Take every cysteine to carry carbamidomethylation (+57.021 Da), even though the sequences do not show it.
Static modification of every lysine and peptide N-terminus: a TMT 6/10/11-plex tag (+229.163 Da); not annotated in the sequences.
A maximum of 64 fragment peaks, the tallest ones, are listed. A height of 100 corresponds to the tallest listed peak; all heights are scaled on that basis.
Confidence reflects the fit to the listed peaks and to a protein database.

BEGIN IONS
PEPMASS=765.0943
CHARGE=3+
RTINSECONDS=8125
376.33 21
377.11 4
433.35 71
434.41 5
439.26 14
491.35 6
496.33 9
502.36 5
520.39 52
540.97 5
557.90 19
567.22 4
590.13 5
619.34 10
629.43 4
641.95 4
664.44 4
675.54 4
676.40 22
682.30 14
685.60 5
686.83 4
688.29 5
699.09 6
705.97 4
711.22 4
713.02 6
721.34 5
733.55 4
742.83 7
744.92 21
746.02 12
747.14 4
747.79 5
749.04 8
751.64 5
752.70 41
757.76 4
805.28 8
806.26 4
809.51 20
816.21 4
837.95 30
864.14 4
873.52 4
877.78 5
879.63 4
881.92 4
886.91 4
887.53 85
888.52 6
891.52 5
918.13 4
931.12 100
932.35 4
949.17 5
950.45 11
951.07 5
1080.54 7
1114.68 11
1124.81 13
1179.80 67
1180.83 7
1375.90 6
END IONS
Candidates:
* FASIDTTDVPVIEGVSGK, near certain
PTMs: only the fixed ones; Calculated mass: 2292.2619 Da; Precursor mass error: -0.3 ppm; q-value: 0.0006; Precursor neutral mass: 2292.261 Da
Fragment matches: 376.33 is y(1) | 433.35 is y(2) | 434.41 is y(2) isotope | 502.36 is y(3)-18 | 520.39 is y(3) | 557.90 is y(9)^2 | 619.34 is y(4) | 676.40 is y(5) | 744.92 is b(12)^2 | 809.51 is b(13)^2 | 837.95 is b(14)^2 | 887.53 is b(15)^2 | 931.12 is b(16)^2 | 1080.54 is b(8) | 1114.68 is y(9) | 1179.80 is b(9) | 1180.83 is b(9) isotope

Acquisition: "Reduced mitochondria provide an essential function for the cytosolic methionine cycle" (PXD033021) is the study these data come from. Derived from Paratrimastix pyriformis. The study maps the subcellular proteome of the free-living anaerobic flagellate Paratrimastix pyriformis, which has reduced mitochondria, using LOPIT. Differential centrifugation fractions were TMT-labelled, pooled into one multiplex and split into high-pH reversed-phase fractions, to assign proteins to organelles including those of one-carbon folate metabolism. The sample: material: cells; tmt channels: differential centrifugation subcellular fractions (LOPIT). The enzyme used for digestion was trypsin. Precursors were fragmented using CID; instrument: Orbitrap Fusion. Expect fragment mass errors of up to 0.5 m/z.